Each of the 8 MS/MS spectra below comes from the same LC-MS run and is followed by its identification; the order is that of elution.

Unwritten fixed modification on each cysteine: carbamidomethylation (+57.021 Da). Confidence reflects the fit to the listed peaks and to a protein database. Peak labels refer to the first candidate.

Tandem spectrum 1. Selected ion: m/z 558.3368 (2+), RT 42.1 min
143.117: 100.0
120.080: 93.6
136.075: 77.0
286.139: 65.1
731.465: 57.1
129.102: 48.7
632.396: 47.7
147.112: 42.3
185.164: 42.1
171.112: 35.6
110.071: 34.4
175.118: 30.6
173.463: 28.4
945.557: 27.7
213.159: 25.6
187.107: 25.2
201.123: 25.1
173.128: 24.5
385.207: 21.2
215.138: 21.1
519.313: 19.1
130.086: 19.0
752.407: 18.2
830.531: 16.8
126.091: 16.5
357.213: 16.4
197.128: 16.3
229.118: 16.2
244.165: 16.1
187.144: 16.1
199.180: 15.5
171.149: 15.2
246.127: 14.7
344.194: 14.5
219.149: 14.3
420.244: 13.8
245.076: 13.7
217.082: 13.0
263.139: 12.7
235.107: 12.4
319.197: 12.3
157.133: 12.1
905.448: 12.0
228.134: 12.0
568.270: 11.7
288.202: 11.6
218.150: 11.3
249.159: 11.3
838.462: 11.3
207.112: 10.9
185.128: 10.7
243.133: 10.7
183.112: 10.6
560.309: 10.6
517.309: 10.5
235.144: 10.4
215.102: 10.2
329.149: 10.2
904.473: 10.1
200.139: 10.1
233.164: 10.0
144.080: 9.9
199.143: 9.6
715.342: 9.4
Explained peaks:
147.11 y1+ +K
218.15 y2+ +A
319.20 y3+ +T
420.24 y4+ +T
519.31 y5+ +V
632.40 y6+ +I
731.47 y7+ +V
830.53 y8+ +V
945.56 y9+ +D
171.11 b2+ +GL
286.14 b3+ +D
385.21 b4+ +V
129.10 y1-H2O+
130.09 y1-NH3+
200.14 y2-H2O+
201.12 y2-NH3+
143.12 a2+
357.21 a4+
Proposed sequence: GLDVVIVTTAK
How sure: 99%
Cleavages seen: 9 of 10 | Measured neutral mass: 1114.659 Da | Order taken from the database: G1-L2

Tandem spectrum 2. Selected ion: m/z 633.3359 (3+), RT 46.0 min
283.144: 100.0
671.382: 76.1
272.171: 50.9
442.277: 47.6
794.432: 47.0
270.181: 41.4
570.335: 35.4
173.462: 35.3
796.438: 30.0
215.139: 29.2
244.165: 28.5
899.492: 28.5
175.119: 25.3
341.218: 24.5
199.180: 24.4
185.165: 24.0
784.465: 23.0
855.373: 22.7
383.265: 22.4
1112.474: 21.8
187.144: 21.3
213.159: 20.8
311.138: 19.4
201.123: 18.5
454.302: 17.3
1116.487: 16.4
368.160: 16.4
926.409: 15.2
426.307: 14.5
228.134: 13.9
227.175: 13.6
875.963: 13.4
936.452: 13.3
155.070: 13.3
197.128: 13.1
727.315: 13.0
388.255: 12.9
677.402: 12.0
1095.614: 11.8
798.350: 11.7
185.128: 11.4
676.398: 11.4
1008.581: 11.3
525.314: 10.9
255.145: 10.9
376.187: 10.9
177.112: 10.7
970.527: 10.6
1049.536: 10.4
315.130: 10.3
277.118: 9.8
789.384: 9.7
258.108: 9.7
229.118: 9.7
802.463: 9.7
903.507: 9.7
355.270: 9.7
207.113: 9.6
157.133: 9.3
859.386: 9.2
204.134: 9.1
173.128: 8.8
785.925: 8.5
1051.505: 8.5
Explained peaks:
388.26 y4+
525.31 y5+ +H
1008.58 y10+
1095.61 y11+ +S
794.43 y16++
875.96 y17++ +Y
311.14 b2+ +FY
368.16 b3+ +G
785.93 y16-NH3++
283.14 a2+
Proposed sequence: FYGLANHSGLDVVHGALK
How sure: 90%
Cleavages seen: 7 of 17 | Measured neutral mass: 1896.986 Da | Order taken from the database: L4-H7, G9-V13, G15-K18
Probably co-isolated: TFHTGGIAAAADITQGLPR (3+), giving y1+ 175.12, y2+ 272.17, y4+ 442.28, y5+ 570.34, y6+ 671.38, y7+ 784.47, y8+ 899.49, y9+ 970.53

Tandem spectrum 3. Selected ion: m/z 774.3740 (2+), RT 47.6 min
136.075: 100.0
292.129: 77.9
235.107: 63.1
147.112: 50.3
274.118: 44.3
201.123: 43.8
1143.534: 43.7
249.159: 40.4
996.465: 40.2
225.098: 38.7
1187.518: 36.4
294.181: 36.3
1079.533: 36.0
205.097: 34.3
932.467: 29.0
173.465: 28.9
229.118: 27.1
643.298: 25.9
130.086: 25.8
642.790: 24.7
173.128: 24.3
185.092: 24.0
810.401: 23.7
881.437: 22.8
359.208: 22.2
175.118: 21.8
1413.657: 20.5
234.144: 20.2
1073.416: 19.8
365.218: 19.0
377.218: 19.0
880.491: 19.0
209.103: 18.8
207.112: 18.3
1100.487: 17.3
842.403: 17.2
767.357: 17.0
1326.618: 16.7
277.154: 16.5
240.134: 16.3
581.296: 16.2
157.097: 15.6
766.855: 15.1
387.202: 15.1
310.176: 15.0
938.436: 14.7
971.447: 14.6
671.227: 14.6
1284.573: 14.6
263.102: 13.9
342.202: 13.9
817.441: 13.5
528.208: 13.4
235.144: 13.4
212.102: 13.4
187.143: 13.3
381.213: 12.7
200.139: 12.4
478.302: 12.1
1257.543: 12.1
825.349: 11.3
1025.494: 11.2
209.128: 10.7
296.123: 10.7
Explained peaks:
147.11 y1+ +K
234.14 y2+ +S
581.30 y5+ +TM(ox)V
810.40 y7+ +TQ
881.44 y8+ +A
996.47 y9+ +D
1143.53 y10+ +F
205.10 b2+ +FG
292.13 b3+ +S
130.09 y1-NH3+
817.44 y8-CH4SO+
932.47 y9-CH4SO+
1079.53 y10-CH4SO+
1326.62 y12-NH3+
274.12 b3-H2O+
387.20 b4-H2O+
Proposed sequence: FGSLFDATQTM(ox)VSK
How sure: 99%
Cleavages seen: 9 of 13 | Measured neutral mass: 1546.733 Da | Order taken from the database: F1-G2, T8-Q9, T10-V12
Probably co-isolated: DFPSEEAQFDAYK (2+), giving b2+ 263.10, y2+ 310.18, y3+ 381.21, y7+ 842.40, y8+ 971.45, y9+ 1100.49, y10+ 1187.52, y11+ 1284.57

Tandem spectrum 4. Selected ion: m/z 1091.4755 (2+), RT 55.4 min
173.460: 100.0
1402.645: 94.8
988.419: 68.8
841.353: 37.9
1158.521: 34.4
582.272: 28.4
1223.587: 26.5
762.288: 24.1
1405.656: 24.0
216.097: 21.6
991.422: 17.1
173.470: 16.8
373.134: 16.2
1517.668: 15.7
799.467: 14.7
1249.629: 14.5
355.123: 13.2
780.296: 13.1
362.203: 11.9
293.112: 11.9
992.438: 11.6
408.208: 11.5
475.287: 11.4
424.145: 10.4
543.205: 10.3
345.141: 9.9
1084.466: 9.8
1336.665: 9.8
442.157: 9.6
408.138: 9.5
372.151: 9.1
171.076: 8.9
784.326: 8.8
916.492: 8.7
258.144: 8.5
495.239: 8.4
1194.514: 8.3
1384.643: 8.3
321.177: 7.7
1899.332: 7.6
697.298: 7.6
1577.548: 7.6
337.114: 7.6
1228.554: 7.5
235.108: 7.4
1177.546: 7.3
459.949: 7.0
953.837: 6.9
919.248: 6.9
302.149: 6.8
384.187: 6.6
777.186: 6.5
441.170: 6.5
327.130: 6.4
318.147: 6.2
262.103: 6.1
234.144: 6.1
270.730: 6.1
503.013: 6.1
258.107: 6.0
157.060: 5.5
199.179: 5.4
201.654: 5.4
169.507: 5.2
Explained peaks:
234.14 y2+ +SK
321.18 y3+ +S
408.21 y4+ +S
495.24 y5+ +S
582.27 y6+ +S
697.30 y7+ +D
784.33 y8+ +S
841.35 y9+ +G
988.42 y10+ +F
1158.52 y12+ +GI
1402.65 y14+ +PF
1517.67 y15+ +D
216.10 b2+ +QS
780.30 b8+
1194.51 b12+
1084.47 y11-NH3+
1384.64 y14-H2O+
372.15 b4-H2O+
373.13 b4-NH3+
762.29 b8-H2O+
262.10 internal SSS
302.15 internal PFG
Proposed sequence: QSSSSTSDPFGIFGSDSSSSSK
How sure: 99%
Cleavages seen: 13 of 21 | Measured neutral mass: 2180.936 Da | Order taken from the database: Q1-S2, S3-S7, P9-F10, G11-I12, S21-K22

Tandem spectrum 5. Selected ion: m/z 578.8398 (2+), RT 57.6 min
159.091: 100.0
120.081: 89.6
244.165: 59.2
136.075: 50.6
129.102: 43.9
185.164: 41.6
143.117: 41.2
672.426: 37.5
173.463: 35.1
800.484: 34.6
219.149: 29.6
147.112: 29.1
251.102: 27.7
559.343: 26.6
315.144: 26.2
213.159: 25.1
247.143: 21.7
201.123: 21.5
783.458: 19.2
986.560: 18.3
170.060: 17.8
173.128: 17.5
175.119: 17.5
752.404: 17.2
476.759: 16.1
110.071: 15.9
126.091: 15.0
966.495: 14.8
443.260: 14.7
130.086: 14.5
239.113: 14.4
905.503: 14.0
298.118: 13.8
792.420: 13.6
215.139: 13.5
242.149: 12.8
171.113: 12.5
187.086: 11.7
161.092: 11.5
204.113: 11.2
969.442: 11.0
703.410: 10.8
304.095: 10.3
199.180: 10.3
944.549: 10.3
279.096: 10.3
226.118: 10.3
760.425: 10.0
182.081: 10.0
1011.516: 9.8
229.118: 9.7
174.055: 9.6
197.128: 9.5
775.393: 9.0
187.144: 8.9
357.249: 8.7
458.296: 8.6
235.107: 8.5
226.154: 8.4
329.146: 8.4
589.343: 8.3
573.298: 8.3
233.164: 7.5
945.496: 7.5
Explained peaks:
147.11 y1+ +K
244.17 y2+ +P
357.25 y3+ +I
458.30 y4+ +T
559.34 y5+ +T
672.43 y6+ +I
800.48 y7+ +Q
986.56 y8+ +W
171.11 b2+ +GL
129.10 y1-H2O+
130.09 y1-NH3+
226.15 y2-H2O+
783.46 y7-NH3+
143.12 a2+
159.09 imm W
Proposed sequence: GLWQITTIPK
How sure: 99%
Cleavages seen: 8 of 9 | Measured neutral mass: 1155.665 Da | Order taken from the database: G1-L2

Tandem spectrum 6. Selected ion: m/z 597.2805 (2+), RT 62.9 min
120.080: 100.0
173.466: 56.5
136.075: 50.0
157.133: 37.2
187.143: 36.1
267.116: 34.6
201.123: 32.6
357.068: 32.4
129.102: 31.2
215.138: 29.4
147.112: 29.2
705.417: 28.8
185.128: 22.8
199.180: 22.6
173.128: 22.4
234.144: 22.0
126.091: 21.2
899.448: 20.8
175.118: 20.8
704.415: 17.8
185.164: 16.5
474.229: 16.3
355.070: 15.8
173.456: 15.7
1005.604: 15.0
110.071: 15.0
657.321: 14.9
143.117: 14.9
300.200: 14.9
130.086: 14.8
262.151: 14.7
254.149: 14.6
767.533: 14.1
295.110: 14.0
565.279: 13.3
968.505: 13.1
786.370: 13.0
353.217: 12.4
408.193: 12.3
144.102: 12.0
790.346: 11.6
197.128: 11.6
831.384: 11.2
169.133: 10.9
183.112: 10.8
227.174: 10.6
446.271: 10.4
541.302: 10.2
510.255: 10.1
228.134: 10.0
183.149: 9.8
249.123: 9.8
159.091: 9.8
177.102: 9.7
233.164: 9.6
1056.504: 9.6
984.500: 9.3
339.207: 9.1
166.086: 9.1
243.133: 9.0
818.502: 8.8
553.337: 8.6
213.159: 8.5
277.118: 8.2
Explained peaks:
147.11 y1+ +K
234.14 y2+ +S
510.26 y4+ +FE
657.32 y5+ +F
786.37 y6+ +E
899.45 y7+ +L
295.11 b2+ +M(ox)F
408.19 b3+ +L
129.10 y1-H2O+
130.09 y1-NH3+
267.12 a2+
565.28 parent-CH4SO++
120.08 imm F
Proposed sequence: M(ox)FLEFFESK
How sure: 99%
Cleavages seen: 6 of 8 | Measured neutral mass: 1192.546 Da | Order taken from the database: M1-F2, F6-E7

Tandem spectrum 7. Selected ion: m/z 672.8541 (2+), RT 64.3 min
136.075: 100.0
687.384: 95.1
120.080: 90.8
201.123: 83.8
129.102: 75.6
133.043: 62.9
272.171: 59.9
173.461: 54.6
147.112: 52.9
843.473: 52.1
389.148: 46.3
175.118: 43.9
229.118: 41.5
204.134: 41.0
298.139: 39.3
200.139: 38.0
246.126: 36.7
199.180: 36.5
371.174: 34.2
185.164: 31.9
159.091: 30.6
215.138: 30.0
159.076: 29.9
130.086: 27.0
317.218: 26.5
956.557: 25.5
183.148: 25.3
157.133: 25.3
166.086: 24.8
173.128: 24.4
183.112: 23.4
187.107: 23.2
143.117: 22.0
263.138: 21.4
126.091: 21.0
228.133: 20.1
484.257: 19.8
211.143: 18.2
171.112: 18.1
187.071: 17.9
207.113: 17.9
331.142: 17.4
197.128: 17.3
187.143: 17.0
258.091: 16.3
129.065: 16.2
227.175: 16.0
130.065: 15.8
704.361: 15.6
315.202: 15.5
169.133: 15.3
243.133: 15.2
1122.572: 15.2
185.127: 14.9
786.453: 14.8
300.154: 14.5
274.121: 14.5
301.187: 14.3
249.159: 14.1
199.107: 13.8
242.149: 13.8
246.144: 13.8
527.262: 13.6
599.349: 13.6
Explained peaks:
147.11 y1+ +K
204.13 y2+ +G
317.22 y3+ +L
687.38 y6+ +PCI
786.45 y7+ +V
843.47 y8+ +G
956.56 y9+ +I
229.12 b2+ +DL
389.15 b3+ +C
129.10 y1-H2O+
130.09 y1-NH3+
187.11 y2-NH3+
201.12 a2+
331.14 internal CIG
371.17 internal PCI
484.26 internal PCIL
133.04 imm C(cam)
Proposed sequence: DLCIGVPCILGK
How sure: 99%
Cleavages seen: 8 of 11 | Measured neutral mass: 1343.694 Da | Order taken from the database: D1-L2, P7-I9

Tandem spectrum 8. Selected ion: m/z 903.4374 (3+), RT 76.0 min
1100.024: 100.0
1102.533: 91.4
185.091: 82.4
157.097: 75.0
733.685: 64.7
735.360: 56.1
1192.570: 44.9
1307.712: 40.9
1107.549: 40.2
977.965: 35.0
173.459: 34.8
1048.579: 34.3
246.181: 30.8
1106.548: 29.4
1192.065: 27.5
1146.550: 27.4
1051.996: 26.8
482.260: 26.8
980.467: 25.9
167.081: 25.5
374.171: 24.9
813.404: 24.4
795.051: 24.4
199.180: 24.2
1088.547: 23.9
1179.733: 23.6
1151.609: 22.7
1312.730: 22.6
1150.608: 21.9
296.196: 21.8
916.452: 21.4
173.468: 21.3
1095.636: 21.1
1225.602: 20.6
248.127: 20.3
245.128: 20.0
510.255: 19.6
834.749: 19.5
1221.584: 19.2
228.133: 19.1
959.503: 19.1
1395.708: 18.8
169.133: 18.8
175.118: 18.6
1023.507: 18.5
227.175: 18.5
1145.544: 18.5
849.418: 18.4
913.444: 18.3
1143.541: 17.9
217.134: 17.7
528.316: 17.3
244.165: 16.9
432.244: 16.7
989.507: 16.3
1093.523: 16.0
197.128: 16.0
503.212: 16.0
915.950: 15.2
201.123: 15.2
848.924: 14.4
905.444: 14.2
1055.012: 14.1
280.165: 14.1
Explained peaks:
246.18 y2+ +VK
432.24 y4+ +GE
959.50 y9+
1088.55 y10+ +E
1225.60 y11+ +H
1395.71 y13+ +GL
813.40 y15++ +TE
848.92 y16++ +A
913.44 y17++ +E
977.97 y18++ +E
1100.02 y20++ +PF
1143.54 y21++ +S
1192.07 y22++ +P
795.05 y22+++
510.26 b5+
185.09 a2+
482.26 a5+
374.17 internal PFE
503.21 internal PFEE
849.42 y16++ isotope
1192.57 y22++ isotope
Proposed sequence: (pyro)-QTLPSPFEEATEGLHEGDIIEGEVK
How sure: 99%
Cleavages seen: 13 of 24 | Measured neutral mass: 2707.290 Da | Order taken from the database: Q1-L3, P6-F7, T11-E12, G13-L14, G17-E21, G22-E23, V24-K25

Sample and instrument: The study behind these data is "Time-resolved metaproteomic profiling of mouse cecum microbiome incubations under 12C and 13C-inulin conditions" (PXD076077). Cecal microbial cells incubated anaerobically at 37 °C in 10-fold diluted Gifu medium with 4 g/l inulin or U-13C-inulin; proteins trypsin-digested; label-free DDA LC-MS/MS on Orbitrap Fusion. Proteins were subjected to digestion with trypsin. Run on Orbitrap Fusion, fragmented with HCD.